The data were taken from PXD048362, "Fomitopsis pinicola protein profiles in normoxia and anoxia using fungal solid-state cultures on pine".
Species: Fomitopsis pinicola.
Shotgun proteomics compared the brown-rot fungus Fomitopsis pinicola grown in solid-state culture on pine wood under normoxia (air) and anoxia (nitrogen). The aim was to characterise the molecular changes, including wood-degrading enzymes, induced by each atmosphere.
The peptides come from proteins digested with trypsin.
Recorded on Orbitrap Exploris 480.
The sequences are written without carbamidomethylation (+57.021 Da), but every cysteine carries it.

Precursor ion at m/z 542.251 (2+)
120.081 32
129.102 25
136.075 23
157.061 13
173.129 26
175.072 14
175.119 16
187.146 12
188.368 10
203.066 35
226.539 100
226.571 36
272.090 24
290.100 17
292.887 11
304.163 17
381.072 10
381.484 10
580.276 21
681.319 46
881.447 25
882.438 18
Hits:
1. SDSLTFEER 99%
Formula: C45H70N12O19 | Calculated monoisotopic mass: 1082.4880 Da | Intensity explained: 46% | Neutral mass: 1082.487 Da | Residues the ladder does not order: S1-D2, F6-E7
Ion assignments: 681.319 [y5]; 203.066 [b2]; 120.081 [imm F]; 881.447 [y7]; 272.090 [b3-H2O]; 580.276 [y4]; 304.163 [y2]; 290.100 [b3]; 175.119 [y1]; 175.072 [a2]